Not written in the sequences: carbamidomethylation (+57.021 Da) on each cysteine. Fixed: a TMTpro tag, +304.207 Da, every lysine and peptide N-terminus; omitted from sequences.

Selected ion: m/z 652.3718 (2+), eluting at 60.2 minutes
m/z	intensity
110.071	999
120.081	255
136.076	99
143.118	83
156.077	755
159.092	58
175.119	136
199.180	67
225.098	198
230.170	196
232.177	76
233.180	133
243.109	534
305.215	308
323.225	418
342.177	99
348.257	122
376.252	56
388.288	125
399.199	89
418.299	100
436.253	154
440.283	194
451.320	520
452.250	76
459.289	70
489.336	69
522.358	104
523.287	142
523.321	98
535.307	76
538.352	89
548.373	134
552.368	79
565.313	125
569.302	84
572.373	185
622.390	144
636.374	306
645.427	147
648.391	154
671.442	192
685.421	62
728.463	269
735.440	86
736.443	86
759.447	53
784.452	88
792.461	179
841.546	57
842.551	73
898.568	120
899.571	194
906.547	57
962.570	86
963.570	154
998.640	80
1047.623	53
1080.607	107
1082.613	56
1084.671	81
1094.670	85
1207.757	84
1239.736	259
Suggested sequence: M(+15.99)ALVGLGVSH [near certain, 99%]
Modified residues: oxidation on M1
Monoisotopic mass: 1302.7290 Da
Precursor mass error: -0.0 ppm
Explained intensity: 47%
Cleavages seen: 9 of 9
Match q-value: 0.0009
Protein match: Cytochrome b-c1 complex subunit 2, mitochondrial (Uqcrc2, P32551)
Taxon: Rattus norvegicus
Neutral mass: 1302.729 Da
Residues whose order the peaks leave open: none
Fragment assignments: 110.071 (imm(H)); 156.077 (y1); 225.098 (y2-18); 243.109 (y2); 305.215 (intact tag); 342.177 (y3); 399.199 (y4); 452.250 (b1); 459.289 (b2-64); 523.287 (b2); 569.302 (y6); 572.373 (b3-64); 636.374 (b3); 671.442 (b4-64); 728.463 (b5-64); 735.440 (b4); 792.461 (b5); 841.546 (b6-64); 898.568 (b7-64); 962.570 (b7); 1084.671 (b9-64)

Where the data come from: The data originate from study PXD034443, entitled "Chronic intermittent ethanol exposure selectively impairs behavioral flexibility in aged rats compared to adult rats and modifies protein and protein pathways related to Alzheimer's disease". This sample is of Rattus norvegicus origin. The sample: material: hippocampus; time: aged (70 weeks old at start); tmt mix: ethanol gavage and water gavage rats; fraction: 16. The proteins had been digested by trypsin. The measurements were made on Q Exactive HF.